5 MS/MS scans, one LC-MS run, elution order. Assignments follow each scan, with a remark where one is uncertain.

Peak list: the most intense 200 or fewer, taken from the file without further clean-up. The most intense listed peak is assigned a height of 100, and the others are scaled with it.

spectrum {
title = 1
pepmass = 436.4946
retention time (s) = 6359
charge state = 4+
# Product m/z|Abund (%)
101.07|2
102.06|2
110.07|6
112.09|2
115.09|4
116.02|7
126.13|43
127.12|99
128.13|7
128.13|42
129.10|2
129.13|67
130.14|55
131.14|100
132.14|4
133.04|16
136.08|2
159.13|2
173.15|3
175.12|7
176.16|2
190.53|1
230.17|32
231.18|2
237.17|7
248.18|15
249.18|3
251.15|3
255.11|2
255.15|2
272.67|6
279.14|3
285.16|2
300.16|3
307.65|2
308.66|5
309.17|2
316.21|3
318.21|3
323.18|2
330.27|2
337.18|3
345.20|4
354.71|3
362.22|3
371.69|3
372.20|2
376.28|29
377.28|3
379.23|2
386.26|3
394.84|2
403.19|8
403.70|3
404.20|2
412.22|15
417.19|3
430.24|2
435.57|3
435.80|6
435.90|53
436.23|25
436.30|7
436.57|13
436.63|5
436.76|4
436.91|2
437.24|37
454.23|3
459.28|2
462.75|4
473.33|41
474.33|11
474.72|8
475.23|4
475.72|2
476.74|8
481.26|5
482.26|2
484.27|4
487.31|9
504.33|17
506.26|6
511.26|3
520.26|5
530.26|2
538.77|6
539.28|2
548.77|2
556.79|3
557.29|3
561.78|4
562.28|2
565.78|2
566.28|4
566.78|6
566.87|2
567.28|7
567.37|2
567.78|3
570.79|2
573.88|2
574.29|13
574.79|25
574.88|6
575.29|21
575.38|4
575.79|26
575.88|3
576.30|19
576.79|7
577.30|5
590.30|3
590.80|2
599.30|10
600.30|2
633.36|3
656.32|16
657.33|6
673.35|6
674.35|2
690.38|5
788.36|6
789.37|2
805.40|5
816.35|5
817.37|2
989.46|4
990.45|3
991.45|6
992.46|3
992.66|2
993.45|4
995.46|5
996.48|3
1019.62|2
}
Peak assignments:
| m/z | ion |
|---|---|
| 376.28 | y1 |
| 504.33 | y2 |
| 354.71 | b4^2 |
| 412.22 | b5^2 |
| 476.74 | b6^2 |
| 520.26 | b7^2 |
| 570.79 | b8^2 |
| 487.31 | y2-NH3 |
| 511.26 | b7-H2O^2 |
| 561.78 | b8-H2O^2 |
| 101.07 | Q immonium |
| 102.06 | E immonium |
| 110.07 | H immonium |
| 112.09 | R-NH3 immonium |
| 230.17 | whole tag |
| 126.13 | reporter ion |
| 127.12 | reporter ion |
| 128.13 | reporter ion |
| 128.13 | reporter ion |
| 129.13 | reporter ion |
| 130.14 | reporter ion |
| 131.14 | reporter ion |
| 132.14 | reporter ion M+1 |
| 231.18 | whole tag M+1 |
| 377.28 | y1 M+1 |
| 562.28 | b8-H2O^2 M+1 |
Sequence: [+229.1629]-RQGHDESTVQK[+229.1629] (probable, 95%)

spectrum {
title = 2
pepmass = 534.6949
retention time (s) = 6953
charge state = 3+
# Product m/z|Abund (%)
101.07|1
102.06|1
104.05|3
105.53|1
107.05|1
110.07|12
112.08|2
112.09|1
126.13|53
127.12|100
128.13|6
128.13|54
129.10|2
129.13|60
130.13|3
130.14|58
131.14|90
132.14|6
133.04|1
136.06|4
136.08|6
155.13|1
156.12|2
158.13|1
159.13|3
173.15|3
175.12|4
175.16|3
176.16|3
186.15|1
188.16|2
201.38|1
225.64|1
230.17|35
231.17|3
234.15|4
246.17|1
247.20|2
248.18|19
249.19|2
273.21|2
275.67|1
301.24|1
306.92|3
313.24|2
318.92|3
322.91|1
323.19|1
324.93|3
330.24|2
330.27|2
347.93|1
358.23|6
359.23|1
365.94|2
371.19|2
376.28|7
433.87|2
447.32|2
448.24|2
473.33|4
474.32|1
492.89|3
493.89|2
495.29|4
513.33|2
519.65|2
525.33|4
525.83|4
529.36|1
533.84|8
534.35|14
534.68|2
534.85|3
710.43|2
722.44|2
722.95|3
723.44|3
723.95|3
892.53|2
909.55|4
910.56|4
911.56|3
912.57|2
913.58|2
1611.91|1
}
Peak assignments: none made
Sequence: no peptide assigned

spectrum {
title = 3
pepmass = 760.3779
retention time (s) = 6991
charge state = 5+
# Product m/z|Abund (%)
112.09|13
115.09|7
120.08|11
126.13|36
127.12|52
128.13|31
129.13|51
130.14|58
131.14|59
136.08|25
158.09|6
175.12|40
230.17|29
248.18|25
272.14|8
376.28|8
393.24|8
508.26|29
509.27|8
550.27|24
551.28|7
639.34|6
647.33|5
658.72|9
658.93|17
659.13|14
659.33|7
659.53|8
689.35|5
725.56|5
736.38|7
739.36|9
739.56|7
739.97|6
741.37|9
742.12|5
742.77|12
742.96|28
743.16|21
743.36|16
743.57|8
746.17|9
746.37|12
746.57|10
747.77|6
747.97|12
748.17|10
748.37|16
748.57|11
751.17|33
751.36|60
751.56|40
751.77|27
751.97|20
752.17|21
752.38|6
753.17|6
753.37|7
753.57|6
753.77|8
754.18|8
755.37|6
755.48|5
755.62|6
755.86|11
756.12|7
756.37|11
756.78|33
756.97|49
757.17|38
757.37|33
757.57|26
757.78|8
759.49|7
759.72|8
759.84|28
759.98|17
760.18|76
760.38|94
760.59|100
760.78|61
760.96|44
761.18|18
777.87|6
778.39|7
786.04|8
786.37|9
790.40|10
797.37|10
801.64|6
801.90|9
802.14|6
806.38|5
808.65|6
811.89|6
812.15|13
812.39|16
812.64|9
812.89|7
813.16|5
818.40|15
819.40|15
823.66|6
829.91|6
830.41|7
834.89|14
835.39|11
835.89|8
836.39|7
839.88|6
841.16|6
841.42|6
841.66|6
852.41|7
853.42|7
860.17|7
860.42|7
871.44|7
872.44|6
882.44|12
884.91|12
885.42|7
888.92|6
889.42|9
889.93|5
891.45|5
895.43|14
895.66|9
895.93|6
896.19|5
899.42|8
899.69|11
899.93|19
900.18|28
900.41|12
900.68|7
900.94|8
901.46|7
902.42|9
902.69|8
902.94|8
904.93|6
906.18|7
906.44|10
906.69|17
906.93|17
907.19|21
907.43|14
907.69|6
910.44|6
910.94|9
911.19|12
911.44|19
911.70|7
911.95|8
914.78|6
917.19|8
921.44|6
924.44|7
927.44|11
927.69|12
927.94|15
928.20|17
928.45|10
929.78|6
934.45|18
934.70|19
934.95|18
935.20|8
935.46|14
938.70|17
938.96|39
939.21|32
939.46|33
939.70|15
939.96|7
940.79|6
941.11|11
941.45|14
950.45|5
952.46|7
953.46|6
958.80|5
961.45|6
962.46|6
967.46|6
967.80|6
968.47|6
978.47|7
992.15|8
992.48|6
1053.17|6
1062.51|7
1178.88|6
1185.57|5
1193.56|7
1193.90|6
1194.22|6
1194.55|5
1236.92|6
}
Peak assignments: none made
Sequence: none found

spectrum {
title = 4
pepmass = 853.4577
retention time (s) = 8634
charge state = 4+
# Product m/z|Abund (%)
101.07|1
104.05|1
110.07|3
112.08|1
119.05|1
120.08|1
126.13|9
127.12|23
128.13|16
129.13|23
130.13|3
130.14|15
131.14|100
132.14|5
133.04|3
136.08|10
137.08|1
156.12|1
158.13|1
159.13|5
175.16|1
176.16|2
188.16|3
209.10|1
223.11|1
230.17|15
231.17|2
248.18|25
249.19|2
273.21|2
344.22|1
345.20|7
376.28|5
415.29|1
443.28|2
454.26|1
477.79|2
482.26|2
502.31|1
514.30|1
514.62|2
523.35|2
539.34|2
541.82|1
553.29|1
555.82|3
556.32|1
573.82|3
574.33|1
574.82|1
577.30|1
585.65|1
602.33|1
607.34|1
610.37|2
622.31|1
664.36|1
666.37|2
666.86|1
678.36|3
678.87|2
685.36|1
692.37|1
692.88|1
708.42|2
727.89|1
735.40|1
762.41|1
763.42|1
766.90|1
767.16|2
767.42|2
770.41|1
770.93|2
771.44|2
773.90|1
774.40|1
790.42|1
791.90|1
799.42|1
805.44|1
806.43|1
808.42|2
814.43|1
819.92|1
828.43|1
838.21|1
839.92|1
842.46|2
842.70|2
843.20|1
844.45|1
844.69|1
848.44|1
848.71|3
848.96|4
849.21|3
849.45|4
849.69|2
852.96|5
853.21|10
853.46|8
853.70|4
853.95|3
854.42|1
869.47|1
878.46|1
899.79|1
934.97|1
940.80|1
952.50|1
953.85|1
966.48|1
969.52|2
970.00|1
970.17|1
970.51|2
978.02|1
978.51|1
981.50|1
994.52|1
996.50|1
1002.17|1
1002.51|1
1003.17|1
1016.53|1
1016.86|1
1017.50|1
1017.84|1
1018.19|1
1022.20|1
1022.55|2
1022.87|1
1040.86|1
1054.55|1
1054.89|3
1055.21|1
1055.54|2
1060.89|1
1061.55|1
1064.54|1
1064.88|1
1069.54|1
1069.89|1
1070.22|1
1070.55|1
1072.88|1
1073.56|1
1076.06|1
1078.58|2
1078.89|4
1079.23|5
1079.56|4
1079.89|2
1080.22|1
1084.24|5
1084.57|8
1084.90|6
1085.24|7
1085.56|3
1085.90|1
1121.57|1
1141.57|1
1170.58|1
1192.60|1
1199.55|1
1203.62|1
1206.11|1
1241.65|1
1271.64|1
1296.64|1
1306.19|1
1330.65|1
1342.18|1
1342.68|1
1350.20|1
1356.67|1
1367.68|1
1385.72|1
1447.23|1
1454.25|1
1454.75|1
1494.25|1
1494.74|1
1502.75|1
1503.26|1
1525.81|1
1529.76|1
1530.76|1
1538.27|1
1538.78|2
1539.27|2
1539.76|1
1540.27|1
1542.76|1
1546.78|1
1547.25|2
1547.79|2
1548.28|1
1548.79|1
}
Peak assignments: none made
Sequence: unassigned

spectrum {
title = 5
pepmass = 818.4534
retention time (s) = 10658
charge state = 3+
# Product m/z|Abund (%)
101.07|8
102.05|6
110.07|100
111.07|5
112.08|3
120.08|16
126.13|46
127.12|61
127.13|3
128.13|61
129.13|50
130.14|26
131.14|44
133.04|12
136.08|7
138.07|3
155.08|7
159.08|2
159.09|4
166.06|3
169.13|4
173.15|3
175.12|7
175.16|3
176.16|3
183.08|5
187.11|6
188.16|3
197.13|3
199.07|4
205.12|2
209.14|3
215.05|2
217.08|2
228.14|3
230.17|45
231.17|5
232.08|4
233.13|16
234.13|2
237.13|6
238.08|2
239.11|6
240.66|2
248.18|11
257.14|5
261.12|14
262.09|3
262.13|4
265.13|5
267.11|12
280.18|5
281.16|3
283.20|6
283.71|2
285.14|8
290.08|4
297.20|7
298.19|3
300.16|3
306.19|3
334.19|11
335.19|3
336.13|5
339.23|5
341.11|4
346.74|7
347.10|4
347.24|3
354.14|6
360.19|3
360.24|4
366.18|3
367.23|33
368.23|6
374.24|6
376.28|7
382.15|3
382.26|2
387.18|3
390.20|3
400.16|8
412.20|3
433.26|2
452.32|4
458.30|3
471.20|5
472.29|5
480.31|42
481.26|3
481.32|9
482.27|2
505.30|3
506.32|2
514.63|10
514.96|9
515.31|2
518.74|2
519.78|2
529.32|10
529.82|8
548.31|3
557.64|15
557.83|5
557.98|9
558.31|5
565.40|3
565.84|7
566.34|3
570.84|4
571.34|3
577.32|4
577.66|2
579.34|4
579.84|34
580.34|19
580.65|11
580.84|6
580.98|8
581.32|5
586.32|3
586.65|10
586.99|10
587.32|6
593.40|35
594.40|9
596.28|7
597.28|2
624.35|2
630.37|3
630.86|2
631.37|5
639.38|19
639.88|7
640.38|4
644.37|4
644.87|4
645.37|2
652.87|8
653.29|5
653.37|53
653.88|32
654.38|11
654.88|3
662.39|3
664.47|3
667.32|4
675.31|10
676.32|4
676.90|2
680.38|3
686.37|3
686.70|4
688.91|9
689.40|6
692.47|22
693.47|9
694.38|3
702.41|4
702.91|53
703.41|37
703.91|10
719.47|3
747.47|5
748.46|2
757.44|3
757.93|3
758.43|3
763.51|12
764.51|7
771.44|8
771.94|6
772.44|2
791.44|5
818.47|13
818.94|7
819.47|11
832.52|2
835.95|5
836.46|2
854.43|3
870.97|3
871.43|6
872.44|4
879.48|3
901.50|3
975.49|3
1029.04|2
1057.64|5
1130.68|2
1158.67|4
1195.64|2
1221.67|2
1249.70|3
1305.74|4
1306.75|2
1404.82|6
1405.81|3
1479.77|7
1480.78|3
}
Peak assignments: none made
Sequence: unidentified
Some peaks fit a peptide that may have been co-isolated: [+229.1629]-HIIVAC[+57.0215]EGNPYVPVHFDASV, charge 3, m/z 818.43; its peaks: y2 205.12, b2 480.31, b3 593.40, y6 675.31, b4 692.47, b5 763.51, y8 871.43

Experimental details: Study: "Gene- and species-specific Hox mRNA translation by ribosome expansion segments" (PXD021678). Material from Mus musculus was analysed. Experimental condition: strain: C3H/10T1/2; material: cell lysate; extract: 4xS1m aptamer RNA pulldown, RNase A eluate. The peptides come from proteins digested with trypsin. Spectra were recorded on LTQ Orbitrap Elite using HCD fragmentation.